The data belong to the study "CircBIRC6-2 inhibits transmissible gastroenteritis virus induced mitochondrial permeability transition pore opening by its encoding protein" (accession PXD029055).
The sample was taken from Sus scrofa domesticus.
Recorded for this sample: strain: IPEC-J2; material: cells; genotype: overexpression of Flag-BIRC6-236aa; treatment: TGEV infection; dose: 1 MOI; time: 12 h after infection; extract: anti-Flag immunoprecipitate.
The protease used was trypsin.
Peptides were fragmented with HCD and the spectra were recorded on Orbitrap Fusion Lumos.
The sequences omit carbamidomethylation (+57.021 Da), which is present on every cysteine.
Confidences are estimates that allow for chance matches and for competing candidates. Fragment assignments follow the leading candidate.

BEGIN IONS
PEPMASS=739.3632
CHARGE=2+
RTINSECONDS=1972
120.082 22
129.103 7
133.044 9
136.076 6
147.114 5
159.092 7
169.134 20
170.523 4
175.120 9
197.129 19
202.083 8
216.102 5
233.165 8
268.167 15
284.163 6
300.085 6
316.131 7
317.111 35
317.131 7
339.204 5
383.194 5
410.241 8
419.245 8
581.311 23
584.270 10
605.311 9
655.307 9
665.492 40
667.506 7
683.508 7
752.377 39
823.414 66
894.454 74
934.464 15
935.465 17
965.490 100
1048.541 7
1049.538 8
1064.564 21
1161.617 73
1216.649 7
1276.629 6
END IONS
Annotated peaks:
- y1 +R, 175.120
- y3 +ML, 419.245
- y5 +AD, 605.311
- y6 +F, 752.377
- y7 +A, 823.414
- y8 +A, 894.454
- y9 +A, 965.490
- y10 +V, 1064.564
- y11 +P, 1161.617
- y11^2+, 581.311
- y12 +D, 1276.629
- b2 +SN, 202.083
- b3 +D, 317.111
- b6 +PVA, 584.270
- b7 +A, 655.307
- b3-NH3, 300.085
- int. PV-CO, 169.134
- int. PV, 197.129
- int. PVA, 268.167
- int. PVAA, 339.204
- int. DPVA, 383.194
- int. PVAAA, 410.241
- imm. F, 120.082
Possible sequences: {"SNDPVAAAFADMLR": "near certain, 99%"}
Modifications: none; Elemental formula: C63H100N18O21S; Precursor mass error: +5.9 ppm; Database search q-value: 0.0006; Measured neutral mass: 1476.712 Da